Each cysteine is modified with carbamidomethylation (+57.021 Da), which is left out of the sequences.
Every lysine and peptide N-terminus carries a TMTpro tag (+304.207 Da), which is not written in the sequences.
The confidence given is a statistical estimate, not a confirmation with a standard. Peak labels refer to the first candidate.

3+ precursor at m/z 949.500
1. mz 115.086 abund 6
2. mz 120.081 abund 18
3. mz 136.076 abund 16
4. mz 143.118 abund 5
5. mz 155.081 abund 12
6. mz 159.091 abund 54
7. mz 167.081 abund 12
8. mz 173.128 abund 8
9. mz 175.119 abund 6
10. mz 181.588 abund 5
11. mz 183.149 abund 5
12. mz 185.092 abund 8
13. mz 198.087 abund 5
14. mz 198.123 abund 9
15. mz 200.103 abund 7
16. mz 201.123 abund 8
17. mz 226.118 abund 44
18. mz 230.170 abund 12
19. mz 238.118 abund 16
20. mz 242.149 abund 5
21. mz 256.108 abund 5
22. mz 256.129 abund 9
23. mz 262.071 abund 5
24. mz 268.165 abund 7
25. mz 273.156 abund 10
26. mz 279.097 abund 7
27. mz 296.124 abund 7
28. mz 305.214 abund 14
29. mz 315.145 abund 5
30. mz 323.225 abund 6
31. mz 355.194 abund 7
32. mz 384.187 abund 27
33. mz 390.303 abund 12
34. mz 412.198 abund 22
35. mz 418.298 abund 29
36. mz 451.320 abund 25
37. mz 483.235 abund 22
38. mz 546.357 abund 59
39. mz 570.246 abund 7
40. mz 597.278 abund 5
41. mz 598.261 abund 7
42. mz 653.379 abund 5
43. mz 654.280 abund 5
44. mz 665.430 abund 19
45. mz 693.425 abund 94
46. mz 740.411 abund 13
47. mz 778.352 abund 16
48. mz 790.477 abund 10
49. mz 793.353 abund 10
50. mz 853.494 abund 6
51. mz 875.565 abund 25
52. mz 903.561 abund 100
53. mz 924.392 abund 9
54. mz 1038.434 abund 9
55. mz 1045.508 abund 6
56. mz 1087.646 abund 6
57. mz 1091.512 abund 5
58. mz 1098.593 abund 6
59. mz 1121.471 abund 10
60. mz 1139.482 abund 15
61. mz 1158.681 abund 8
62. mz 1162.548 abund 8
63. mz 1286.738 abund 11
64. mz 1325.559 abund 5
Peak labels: 296.12 is y2 | 778.35 is y6 | 1045.51 is y9 | 418.30 is b1 | 546.36 is b2 | 693.43 is b3 | 790.48 is b4 | 903.56 is b5 | 1087.65 is b7 | 1158.68 is b8 | 1286.74 is b9 | 279.10 is y2-NH3 | 390.30 is a1 | 665.43 is a3 | 875.57 is a5 | 155.08 is internal PG | 167.08 is internal PS-H2O | 173.13 is internal SL-CO | 185.09 is internal PS | 198.12 is internal PQ-CO | 200.10 is internal AQ | 201.12 is internal SL | 226.12 is internal PQ | 238.12 is internal PSA-H2O | 256.13 is internal PSA | 268.17 is internal PGI | 315.15 is internal QW | 384.19 is internal PSAQ | 412.20 is internal PQW | 483.24 is internal PQWA | 597.28 is internal PQWAN | 120.08 is Imm-F | 136.08 is Imm-Y | 159.09 is Imm-W | 305.21 is whole tag
Leading candidate: LQFPLPSAQWSLEPGIPQWANY
Confidence in the match: confident
Mods: only the fixed ones | Theoretical neutral mass: 2845.4764 Da | Matched intensity: 76% | Bond coverage: 11 of 21 | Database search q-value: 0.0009 | From protein: Galactokinase (Galk1, Q9R0N0) | Neutral mass: 2845.478 Da | Specificity: one end was not made by the enzyme

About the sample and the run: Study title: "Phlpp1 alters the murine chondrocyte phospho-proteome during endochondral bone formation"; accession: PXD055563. Organism of origin: Mus musculus. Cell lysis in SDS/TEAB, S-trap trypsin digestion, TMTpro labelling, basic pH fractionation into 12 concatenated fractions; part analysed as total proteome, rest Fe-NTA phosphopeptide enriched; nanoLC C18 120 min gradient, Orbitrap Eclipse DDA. Recorded for this sample: material: chondrocytes; extract: total protein (unenriched); fraction: 06. The proteins underwent trypsin digestion.